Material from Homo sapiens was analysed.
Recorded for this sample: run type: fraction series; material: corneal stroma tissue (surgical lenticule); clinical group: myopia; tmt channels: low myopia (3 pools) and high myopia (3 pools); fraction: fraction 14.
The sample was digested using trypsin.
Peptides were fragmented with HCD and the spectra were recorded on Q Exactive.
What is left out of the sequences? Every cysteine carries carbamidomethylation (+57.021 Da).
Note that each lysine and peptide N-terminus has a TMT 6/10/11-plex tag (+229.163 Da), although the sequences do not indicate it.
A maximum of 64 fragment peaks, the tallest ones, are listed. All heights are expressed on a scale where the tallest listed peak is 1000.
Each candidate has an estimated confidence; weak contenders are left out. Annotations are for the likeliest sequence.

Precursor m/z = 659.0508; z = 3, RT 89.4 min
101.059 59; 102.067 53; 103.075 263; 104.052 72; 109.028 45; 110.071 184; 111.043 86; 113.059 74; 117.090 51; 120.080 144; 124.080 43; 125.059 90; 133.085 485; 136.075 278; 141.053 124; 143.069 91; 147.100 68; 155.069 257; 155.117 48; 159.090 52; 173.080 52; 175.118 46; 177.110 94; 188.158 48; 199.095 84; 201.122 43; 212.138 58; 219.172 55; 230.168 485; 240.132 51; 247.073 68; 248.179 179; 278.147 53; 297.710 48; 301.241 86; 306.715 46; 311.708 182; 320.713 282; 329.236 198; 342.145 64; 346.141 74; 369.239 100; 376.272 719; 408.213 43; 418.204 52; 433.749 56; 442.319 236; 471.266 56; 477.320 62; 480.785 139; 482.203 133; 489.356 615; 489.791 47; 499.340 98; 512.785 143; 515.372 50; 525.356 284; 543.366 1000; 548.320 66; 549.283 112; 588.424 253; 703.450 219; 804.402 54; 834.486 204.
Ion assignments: b3 (543.366); y1 (376.272); y2 (489.356); tag ion (230.168); b3-H2O (525.356); y3 (588.424); b2 (442.319); y4 (703.450); y5 (834.486); b1 (329.236); a1 (301.241); int. VMD (346.141); immonium M (104.052); int. MD (247.073); int. PPM[+15.9949] (342.145); a3 (515.372); int. TV (201.122)
Best candidate: VLTPPM[+15.9949]GTVMDVLK, 98%
Molecular formula: C83[13C]8H157N17[15N]2O24S2 | Theoretical neutral mass: 1974.1299 Da | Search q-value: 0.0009 | Source protein: Transforming growth factor-beta-induced protein ig-h3 (TGFBI, Q15582) | Protein's organism: Homo sapiens | Measured neutral mass: 1974.131 Da